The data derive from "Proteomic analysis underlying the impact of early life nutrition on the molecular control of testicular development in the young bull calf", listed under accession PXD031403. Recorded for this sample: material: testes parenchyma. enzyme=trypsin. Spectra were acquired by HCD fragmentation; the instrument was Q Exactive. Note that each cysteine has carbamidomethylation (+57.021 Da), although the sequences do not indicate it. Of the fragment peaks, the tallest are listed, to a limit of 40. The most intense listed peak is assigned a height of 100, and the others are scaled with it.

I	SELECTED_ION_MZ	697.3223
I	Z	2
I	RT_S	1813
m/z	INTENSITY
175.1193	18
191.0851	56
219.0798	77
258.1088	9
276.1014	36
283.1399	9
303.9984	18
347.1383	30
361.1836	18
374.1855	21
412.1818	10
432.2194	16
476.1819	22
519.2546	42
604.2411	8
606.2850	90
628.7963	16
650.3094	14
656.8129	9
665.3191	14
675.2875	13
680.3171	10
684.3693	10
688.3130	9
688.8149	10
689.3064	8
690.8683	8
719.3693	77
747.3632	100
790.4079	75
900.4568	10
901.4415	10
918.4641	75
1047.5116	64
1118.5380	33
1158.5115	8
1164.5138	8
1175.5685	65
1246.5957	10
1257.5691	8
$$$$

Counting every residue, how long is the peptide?
Its length is 14 residues.

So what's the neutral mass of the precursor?
1392.630 Da, from (m/z − 1.00728) × 2.

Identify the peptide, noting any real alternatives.
M[+15.9949]AGAEQALSSAGER (confidence 99%)

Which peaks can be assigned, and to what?
175.1193 is y1, 191.0851 is a2, 219.0798 is b2, 258.1088 is internal EQ, 276.1014 is b3, 283.1399 is b4-CH4SO, 347.1383 is b4, 361.1836 is y3, 412.1818 is b5-CH4SO, 432.2194 is y4, 476.1819 is b5, 519.2546 is y5, 604.2411 is b6, 606.2850 is y6, 688.3130 is prec-H2O^2, 688.8149 is prec-NH3^2, 719.3693 is y7, 790.4079 is y8, 900.4568 is y9-H2O, 901.4415 is y9-NH3, 918.4641 is y9, 1047.5116 is y10, 1118.5380 is y11, 1175.5685 is y12, 1246.5957 is y13

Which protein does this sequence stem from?
Laminin subunit beta-2 (LAMB2, E1BDK6), residues 1650 to 1663.

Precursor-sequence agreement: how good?
Referenced to the computed m/z of 697.3224, the error is -0.2 ppm.